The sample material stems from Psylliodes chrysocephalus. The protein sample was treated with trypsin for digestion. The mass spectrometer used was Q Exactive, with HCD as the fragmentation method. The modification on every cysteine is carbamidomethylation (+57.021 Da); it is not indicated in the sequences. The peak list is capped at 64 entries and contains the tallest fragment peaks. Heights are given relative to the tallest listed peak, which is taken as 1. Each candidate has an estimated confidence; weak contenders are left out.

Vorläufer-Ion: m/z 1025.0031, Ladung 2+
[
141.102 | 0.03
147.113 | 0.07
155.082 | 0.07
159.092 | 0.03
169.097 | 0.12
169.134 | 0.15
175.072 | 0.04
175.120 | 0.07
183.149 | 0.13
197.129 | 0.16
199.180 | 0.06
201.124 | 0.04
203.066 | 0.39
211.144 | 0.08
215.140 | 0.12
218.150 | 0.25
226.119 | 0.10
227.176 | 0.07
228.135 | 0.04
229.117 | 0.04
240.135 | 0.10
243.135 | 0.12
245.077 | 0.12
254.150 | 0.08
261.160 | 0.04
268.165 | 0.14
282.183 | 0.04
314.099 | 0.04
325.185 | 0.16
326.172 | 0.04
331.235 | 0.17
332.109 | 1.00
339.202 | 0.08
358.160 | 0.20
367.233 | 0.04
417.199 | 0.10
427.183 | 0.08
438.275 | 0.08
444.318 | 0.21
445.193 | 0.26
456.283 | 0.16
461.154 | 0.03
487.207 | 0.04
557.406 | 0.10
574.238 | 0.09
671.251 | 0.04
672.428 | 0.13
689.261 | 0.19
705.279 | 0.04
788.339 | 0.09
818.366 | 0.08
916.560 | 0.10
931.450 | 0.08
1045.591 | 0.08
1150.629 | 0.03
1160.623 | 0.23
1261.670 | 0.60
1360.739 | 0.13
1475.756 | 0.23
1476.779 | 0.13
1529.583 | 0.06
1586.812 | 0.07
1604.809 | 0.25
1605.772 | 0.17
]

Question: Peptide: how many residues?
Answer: Length: 18 residues.

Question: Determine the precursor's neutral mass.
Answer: 2047.992 Da, which is the difference m/z − 1.00728 multiplied by 2.

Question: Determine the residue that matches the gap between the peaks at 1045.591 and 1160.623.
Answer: Gap: 115.032 | Match: aspartate (D) | Residue mass: 115.027

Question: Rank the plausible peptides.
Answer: SDEIEDVTDEMLDILIAK
Certainty: 99%
Other contenders: none found

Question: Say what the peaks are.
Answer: {"y1": 147.11, "y2": 218.15, "y3": 331.24, "y4": 444.32, "y5": 557.41, "y6": 672.43, "y8": 916.56, "y9": 1045.59, "y10": 1160.62, "y11": 1261.67, "y12": 1360.74, "y13": 1475.76, "y14": 1604.81, "b2": 203.07, "b3": 332.11, "b4": 445.19, "b5": 574.24, "b6": 689.26, "b7": 788.34, "y2-NH3": 201.12, "y14-H2O": 1586.81, "b3-H2O": 314.10, "b4-H2O": 427.18, "b6-H2O": 671.25, "a2": 175.07, "a4": 417.20, "int(IL-CO)": 199.18, "int(EI-CO)": 215.14, "int(IL)": 227.18, "int(LD)": 229.12, "int(EI)": 243.14, "int(DE)": 245.08, "int(DEI)": 358.16, "int(DEIE)": 487.21}

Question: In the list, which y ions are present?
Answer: y1, y2, y3, y4, y5, y6, y8, y9, y10, y11, y12, y13 and y14.

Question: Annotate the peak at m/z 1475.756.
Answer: For m/z 1475.756, the assignment is y13: the last 13 residues (DVTDEMLDILIAK), charge 1+.

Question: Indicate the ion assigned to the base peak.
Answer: That peak, m/z 332.109, is b3: the first 3 residues (SDE), charge 1+.